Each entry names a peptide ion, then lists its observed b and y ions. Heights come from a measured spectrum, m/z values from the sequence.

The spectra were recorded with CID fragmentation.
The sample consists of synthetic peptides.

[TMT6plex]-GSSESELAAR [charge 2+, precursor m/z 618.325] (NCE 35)
> 175.119|4 [y1]
> 246.156|2 [y2]
> 287.192|6 [b1]
> 317.193|3 [y3]
> 374.224|6 [b2]
> 430.277|60 [y4]
> 431.717|13 [y8^2]
> 461.256|8 [b3]
> 559.320|4 [y5]
> 590.298|36 [b4]
> 646.352|38 [y6]
> 677.330|13 [b5]
> 775.394|5 [y7]
> 806.373|100 [b6]
> 862.427|10 [y8]
> 919.457|31 [b7]
> 949.458|10 [y9]
> 990.494|39 [b8]
> 1061.531|31 [b9]

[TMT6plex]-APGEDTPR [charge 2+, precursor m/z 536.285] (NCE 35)
> 175.119|7 [y1]
> 272.172|6 [y2]
> 301.207|24 [b1]
> 337.659|1 [y6^2]
> 373.219|75 [y3]
> 398.260|2 [b2]
> 488.246|17 [y4]
> 584.324|16 [b4]
> 674.310|2 [y6]
> 699.351|100 [b5]
> 771.363|31 [y7]
> 800.399|12 [b6]
> 897.452|3 [b7]

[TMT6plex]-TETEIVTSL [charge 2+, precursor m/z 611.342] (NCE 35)
> 219.134|15 [y2]
> 320.182|37 [y3]
> 419.250|15 [y4]
> 532.334|26 [y5]
> 690.351|7 [b4]
> 803.435|33 [b5]
> 902.503|100 [b6]
> 1003.551|44 [b7]

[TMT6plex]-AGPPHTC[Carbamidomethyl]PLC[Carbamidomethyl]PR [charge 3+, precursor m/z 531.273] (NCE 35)
> 175.119|4 [y1]
> 272.172|6 [y2]
> 273.147|3 [y4^2]
> 301.207|4 [b1]
> 321.673|7 [y5^2]
> 345.200|49 [b5^2]
> 358.229|40 [b2]
> 395.724|43 [b6^2]
> 401.689|6 [y6^2]
> 432.202|7 [y3]
> 455.282|17 [b3]
> 475.739|40 [b7^2]
> 520.742|7 [y8^2]
> 524.266|3 [b8^2]
> 545.286|8 [y4]
> 552.334|4 [b4]
> 569.268|6 [y9^2]
> 580.808|5 [b9^2]
> 617.795|5 [y10^2]
> 642.339|100 [y5]
> 660.823|14 [b10^2]
> 689.393|30 [b5]
> 709.350|11 [b11^2]
> 790.441|3 [b6]
> 802.370|38 [y6]
> 903.418|38 [y7]
> 950.472|1 [b7]
> 1040.476|3 [y8]

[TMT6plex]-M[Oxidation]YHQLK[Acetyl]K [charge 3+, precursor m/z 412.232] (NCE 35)
> 147.113|6 [y1]
> 159.113|1 [y2^2]
> 215.655|2 [y3^2]
> 279.684|14 [y4^2]
> 317.218|74 [y2]
> 339.168|36 [b3^2]
> 348.214|14 [y5^2]
> 377.206|23 [b1]
> 403.197|100 [b4^2]
> 429.745|5 [y6^2]
> 430.302|38 [y3]
> 459.739|8 [b5^2]
> 540.269|36 [b2]
> 544.792|50 [b6^2]
> 558.361|35 [y4]
> 677.328|16 [b3]
> 695.420|2 [y5]
> 805.386|1 [b4]

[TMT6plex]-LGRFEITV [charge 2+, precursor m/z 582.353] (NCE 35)
> 219.134|8 [y2]
> 343.254|9 [b1]
> 352.226|5 [b4^2]
> 400.276|4 [b2]
> 411.229|1 [y7^2]
> 416.748|100 [b5^2]
> 461.261|14 [y4]
> 473.290|33 [b6^2]
> 523.813|67 [b7^2]
> 556.377|6 [b3]
> 703.445|4 [b4]
> 764.430|1 [y6]
> 821.452|16 [y7]
> 832.488|8 [b5]
> 945.572|11 [b6]
> 1046.620|3 [b7]

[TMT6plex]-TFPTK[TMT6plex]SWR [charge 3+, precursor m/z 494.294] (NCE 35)
> 175.119|21 [y1]
> 331.218|12 [b1]
> 361.198|3 [y2]
> 403.248|2 [y4^2]
> 448.230|7 [y3]
> 453.772|2 [y5^2]
> 478.286|38 [b2]
> 502.298|22 [y6^2]
> 517.326|59 [b5^2]
> 560.842|48 [b6^2]
> 575.339|2 [b3]
> 575.832|35 [y7^2]
> 653.882|100 [b7^2]
> 676.387|5 [b4]
> 1003.589|1 [y6]
> 1150.657|1 [y7]

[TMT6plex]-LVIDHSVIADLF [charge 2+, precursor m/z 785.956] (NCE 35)
> 343.254|1 [b1]
> 442.323|1 [b2]
> 447.766|6 [b6^2]
> 497.300|9 [b7^2]
> 553.842|15 [b8^2]
> 555.407|3 [b3]
> 578.318|3 [y5]
> 589.361|5 [b9^2]
> 614.832|1 [y11^2]
> 646.874|100 [b10^2]
> 670.434|6 [b4]
> 677.387|1 [y6]
> 703.416|37 [b11^2]
> 764.419|5 [y7]
> 807.493|2 [b5]
> 894.525|2 [b6]
> 901.478|1 [y8]
> 993.593|4 [b7]
> 1106.677|3 [b8]
> 1177.714|2 [b9]

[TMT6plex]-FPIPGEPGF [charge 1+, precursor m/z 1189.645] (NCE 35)
> 377.239|13 [b1]
> 474.291|9 [b2]
> 587.375|69 [b3]
> 603.277|42 [y6]
> 716.361|1 [y7]
> 741.450|8 [b5]
> 813.414|30 [y8]
> 870.492|100 [b6]
> 967.545|2 [b7]
> 1024.567|6 [b8]